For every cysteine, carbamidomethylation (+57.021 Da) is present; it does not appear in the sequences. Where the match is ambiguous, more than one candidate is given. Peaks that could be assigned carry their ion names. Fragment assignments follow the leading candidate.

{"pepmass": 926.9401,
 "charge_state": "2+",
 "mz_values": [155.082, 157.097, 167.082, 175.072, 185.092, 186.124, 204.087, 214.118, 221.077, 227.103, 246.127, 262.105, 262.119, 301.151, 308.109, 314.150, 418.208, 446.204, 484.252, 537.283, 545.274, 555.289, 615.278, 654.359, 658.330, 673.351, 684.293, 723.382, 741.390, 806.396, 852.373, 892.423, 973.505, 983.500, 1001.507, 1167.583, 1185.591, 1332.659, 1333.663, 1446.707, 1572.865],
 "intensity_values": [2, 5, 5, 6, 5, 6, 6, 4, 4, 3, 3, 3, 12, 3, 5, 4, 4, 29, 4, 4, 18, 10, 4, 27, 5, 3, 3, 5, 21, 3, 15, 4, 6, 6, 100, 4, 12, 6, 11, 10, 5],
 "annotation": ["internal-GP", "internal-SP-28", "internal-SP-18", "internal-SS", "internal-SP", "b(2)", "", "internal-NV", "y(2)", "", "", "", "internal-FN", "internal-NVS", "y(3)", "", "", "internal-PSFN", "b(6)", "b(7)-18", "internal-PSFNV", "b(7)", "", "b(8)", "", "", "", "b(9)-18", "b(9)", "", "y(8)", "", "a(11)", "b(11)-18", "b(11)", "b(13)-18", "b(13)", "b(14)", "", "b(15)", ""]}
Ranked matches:
#1 KGGPGSAVSPYPSFNVSSD (prob. 99%)
Elemental formula: C81H121N21O29; Calculated mass: 1851.8639 Da; Precursor mass error: +0.9 ppm; Intensity explained: 84%; Cleavages seen: 11 of 18; Neutral mass: 1851.866 Da; Order not shown by the fragments: K1-G2, G3-S6, P10-Y11, P12-S13, S18-D19

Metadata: Undigested sample; no protease applied. Spectra from Q Exactive.